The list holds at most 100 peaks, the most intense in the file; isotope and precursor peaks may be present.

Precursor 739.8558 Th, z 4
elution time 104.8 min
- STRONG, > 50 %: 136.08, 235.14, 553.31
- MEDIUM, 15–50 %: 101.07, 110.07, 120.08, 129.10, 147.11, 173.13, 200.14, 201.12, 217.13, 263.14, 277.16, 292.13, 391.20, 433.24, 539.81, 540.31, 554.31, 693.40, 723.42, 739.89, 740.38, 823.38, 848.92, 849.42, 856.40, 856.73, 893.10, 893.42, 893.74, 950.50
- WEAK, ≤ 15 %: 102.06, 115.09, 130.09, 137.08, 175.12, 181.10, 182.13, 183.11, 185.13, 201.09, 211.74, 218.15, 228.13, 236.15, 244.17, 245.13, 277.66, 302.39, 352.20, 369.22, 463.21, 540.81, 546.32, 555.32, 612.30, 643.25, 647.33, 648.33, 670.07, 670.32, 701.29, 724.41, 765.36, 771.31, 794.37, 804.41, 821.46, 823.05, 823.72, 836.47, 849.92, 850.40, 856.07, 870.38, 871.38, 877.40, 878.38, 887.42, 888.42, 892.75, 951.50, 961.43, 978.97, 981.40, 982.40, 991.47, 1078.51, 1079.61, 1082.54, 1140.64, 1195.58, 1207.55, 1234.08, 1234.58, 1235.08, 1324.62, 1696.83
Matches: {"VYQVSSAEHMQPFKENMEQFISQAK": "99%"}
Chemical formula: C130H198N34O41S2
Protein match: Formin-2 (Fmn2, Q9JL04)
Protein positions: 1453-1477
Residues the ladder does not order: V1-Y2, S5-Q11, P12-K14, N16-M17, S22-Q23
Fragment matches:
101.07  imm Q
102.06  imm E
110.07  imm H
120.08  imm F
129.10  y1-H2O+
130.09  y1-NH3+
136.08  imm Y
137.08  imm Y 13C
147.11  y1+
200.14  y2-H2O+
201.09  internal AE
201.12  y2-NH3+
218.15  y2+
228.13  internal QV
235.14  a2+
236.15  a2+ 13C
245.13  b2-H2O+
263.14  b2+
292.13  internal YQ
391.20  b3+
433.24  y4+
546.32  y5+
693.40  y6+
804.41  y7-NH3+
821.46  y7+
823.05  y21+++
823.38  y21+++ 13C
823.72  y21+++ 13C2
848.92  y14++
849.42  y14++ 13C
849.92  y14++ 13C2
856.07  y22+++
856.40  y22+++ 13C
856.73  y22+++ 13C2
950.50  y8+
951.50  y8+ 13C
1195.58  y10+
1234.08  y21++
1234.58  y21++ 13C
1235.08  y21++ 13C2
1324.62  y11+
1696.83  y14+

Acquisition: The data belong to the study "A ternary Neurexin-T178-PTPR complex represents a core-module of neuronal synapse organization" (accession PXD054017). Species in the dataset: Mus musculus and Rattus norvegicus. The protein sample was treated with trypsin for digestion. Fragmentation was carried out by HCD.